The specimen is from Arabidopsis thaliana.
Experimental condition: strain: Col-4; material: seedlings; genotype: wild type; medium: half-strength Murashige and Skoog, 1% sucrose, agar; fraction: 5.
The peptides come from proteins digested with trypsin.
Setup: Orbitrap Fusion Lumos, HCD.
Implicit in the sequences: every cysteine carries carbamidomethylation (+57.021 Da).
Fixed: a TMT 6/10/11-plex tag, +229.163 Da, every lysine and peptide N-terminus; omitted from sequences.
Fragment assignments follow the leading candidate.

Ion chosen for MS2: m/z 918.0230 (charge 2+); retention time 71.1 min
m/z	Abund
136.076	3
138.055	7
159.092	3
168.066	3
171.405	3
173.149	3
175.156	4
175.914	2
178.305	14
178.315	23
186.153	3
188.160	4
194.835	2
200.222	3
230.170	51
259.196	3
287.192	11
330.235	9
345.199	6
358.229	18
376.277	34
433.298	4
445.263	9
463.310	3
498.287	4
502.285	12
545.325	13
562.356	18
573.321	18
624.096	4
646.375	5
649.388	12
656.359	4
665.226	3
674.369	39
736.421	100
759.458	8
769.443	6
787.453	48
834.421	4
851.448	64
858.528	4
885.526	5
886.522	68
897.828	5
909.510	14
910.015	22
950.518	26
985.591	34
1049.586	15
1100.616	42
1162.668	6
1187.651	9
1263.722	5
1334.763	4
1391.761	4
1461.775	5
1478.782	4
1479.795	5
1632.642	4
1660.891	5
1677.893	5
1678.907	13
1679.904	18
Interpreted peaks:
imm. W	159.092
intact tag	230.170
a1	259.196
b1	287.192
a2	330.235
b2	358.229
y1	376.277
b3	445.263
b4	502.285
y2-NH3	545.325
y2	562.356
b5	573.321
a6	646.375
y3	649.388
b6-H2O	656.359
b6	674.369
y4	736.421
a7	759.458
b7-H2O	769.443
b7	787.453
a8	858.528
b8	886.522
p-NH3²⁺	909.510
p-NH3²⁺ isotope	910.015
b9	985.591
What it could be:
1) GASGATLVVNSSWK | very strong
Molecular formula: C76[13C]8H137N19[15N]2O24
Calculated monoisotopic mass: 1834.0354 Da
Mass error: -2.2 ppm
Intensity explained: 62%
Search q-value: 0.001
Precursor neutral mass: 1834.031 Da
Residues whose order the peaks leave open: none